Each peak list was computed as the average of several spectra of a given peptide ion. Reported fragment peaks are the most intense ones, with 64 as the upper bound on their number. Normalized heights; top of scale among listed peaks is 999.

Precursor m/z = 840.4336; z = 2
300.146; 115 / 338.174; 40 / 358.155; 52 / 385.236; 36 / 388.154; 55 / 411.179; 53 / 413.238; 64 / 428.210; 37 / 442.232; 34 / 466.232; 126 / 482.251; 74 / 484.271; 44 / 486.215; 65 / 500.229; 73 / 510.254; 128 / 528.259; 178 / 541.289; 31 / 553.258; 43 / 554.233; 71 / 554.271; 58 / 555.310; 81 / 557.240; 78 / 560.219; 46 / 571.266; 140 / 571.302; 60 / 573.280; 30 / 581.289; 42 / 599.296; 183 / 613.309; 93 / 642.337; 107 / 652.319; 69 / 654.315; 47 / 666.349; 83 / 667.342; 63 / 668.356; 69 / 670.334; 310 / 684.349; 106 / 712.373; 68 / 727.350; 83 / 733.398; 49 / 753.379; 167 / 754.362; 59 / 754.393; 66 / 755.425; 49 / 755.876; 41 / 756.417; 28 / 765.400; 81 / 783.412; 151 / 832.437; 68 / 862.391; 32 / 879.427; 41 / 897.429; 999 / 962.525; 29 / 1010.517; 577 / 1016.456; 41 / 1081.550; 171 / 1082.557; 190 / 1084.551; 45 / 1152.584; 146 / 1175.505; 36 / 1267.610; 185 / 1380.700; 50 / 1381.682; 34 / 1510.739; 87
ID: AVELDAALGSSTVQYR
Reliability: 99%
Modifications: none; Elemental formula: C72H118N20O26
Labelled peaks:
300.146; 115 (b3) / 338.174; 40 (y2) / 358.155; 52 (int ELD) / 385.236; 36 (a4) / 388.154; 55 (?) / 411.179; 53 (?) / 413.238; 64 (b4) / 428.210; 37 (?) / 442.232; 34 (?) / 466.232; 126 (y3) / 482.251; 74 (?) / 484.271; 44 (?) / 486.215; 65 (?) / 500.229; 73 (?) / 510.254; 128 (b5-H2O) / 528.259; 178 (b5) / 541.289; 31 (?) / 553.258; 43 (?) / 554.233; 71 (?) / 554.271; 58 (?) / 555.310; 81 (?) / 557.240; 78 (?) / 560.219; 46 (?) / 571.266; 140 (?) / 571.302; 60 (a6) / 573.280; 30 (?) / 581.289; 42 (b6-H2O) / 599.296; 183 (b6) / 613.309; 93 (?) / 642.337; 107 (a7) / 652.319; 69 (b7-H2O) / 654.315; 47 (?) / 666.349; 83 (y5) / 667.342; 63 (y5 isotope) / 668.356; 69 (?) / 670.334; 310 (b7) / 684.349; 106 (?) / 712.373; 68 (?) / 727.350; 83 (?) / 733.398; 49 (?) / 753.379; 167 (y6) / 754.362; 59 (?) / 754.393; 66 (y6 isotope) / 755.425; 49 (a8) / 755.876; 41 (?) / 756.417; 28 (a8 isotope) / 765.400; 81 (b8-H2O) / 783.412; 151 (b8) / 832.437; 68 (?) / 862.391; 32 (?) / 879.427; 41 (y8-H2O) / 897.429; 999 (y8) / 962.525; 29 (?) / 1010.517; 577 (y9) / 1016.456; 41 (?) / 1081.550; 171 (y10) / 1082.557; 190 (y10 isotope) / 1084.551; 45 (?) / 1152.584; 146 (y11) / 1175.505; 36 (?) / 1267.610; 185 (y12) / 1380.700; 50 (y13) / 1381.682; 34 (y13 isotope) / 1510.739; 87 (?)

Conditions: The biological source of the sample is Zea mays. The method of fragmentation was CID.